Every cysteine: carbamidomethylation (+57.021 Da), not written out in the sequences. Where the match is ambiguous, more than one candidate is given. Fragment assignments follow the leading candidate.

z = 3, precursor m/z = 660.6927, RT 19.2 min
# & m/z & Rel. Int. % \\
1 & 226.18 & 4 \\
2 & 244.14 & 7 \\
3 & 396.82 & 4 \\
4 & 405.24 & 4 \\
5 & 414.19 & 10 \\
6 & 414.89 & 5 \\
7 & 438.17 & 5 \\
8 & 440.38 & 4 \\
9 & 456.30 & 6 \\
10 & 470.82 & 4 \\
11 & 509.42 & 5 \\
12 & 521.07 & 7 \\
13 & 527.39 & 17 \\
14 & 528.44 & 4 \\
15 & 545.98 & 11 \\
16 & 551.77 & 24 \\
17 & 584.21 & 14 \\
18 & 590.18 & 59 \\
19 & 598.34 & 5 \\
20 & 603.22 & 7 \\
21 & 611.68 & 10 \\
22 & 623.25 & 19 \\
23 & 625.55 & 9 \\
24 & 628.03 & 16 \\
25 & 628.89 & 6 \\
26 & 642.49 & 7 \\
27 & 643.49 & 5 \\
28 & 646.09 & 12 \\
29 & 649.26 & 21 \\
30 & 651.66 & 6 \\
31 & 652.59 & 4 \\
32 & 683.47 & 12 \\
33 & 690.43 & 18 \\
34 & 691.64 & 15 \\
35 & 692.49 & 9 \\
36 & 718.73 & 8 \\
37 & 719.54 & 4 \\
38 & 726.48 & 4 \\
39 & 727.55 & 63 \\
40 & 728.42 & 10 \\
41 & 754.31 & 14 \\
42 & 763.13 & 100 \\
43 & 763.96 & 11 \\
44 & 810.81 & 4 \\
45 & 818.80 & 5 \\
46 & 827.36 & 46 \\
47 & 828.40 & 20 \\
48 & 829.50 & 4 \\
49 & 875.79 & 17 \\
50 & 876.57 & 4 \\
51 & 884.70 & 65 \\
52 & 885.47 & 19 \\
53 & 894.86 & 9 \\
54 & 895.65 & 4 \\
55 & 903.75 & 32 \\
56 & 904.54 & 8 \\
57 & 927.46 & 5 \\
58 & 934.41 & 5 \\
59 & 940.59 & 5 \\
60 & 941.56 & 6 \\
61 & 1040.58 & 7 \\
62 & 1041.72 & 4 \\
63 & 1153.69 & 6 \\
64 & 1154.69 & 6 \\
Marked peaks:
ion	m/z
y6	690.43
y7++	414.19
y8	940.59
y8++	470.82
y11++	628.03
y13++	727.55
y14++	763.13
y15+++	551.77
y16++	884.70
y16+++	590.18
y17+++	623.25
b4	456.30
b6	598.34
b7	726.48
b9	927.46
b10	1040.58
b10++	521.07
b11	1153.69
b12++	646.09
b17++	903.75
b5 or y9++	527.39
y10++ or y16-H2O+++	584.21
y7 or y15++	827.36
b10 M+1	1041.72
Interpretation: LVDKAAQSNLIHSNKADR
Chance of being right: 99%
Elemental formula: C83H142N28O28
Matched intensity: 63%
Backbone bonds with an ion: 12 of 17
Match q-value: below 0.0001

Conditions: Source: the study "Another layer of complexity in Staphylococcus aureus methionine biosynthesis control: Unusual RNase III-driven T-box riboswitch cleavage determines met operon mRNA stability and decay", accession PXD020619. Source species: Staphylococcus aureus subsp. aureus str. Newman. The sample: strain: Newman; material: cells; medium: chemically defined medium without methionine; treatment: methionine addition after methionine deprivation; dose: 10 mM methionine; time: 240 min after methionine addition; method: Orbitrap Elite, label-free. Enzyme: trypsin. The method of fragmentation was CID. Fragment masses are of low resolution, good to about 0.5 m/z.